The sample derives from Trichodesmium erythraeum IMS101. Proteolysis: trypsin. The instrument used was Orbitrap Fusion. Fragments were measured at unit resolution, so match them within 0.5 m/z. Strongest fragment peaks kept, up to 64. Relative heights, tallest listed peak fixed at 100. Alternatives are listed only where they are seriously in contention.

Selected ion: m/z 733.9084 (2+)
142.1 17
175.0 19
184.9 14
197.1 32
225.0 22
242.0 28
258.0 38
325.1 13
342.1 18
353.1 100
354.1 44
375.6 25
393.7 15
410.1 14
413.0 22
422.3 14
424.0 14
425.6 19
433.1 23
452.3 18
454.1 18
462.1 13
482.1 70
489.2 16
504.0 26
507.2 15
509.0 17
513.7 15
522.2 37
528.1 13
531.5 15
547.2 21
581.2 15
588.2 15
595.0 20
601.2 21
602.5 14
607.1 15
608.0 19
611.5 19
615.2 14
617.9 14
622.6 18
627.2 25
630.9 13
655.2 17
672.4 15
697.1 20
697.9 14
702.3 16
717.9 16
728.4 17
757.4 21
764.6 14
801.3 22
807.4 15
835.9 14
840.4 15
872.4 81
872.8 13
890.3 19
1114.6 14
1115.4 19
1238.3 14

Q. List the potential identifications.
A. (-17.03)-QLQEIAEALLEVK
Confidence: 0.99

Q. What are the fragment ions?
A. 353.1 is b3+, 872.4 is y8+, 482.1 is b4+, 197.1 is a2+, 801.3 is y7+, 225.0 is b2+, 601.2 is y5+, 454.1 is a4+, 672.4 is y6+, 1114.6 is y10+, 325.1 is a3+

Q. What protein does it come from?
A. Probable septum site-determining protein MinC (minC, Q10Z41), residues 89 to 101.

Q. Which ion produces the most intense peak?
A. For m/z 353.1, the assignment is b3+: the first 3 residues (QLQ), charge 1+.

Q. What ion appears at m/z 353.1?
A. That's b3+ at m/z 353.1, in other words the first 3 residues (QLQ), charge 1+.

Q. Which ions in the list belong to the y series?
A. y5, y6, y7, y8 and y10.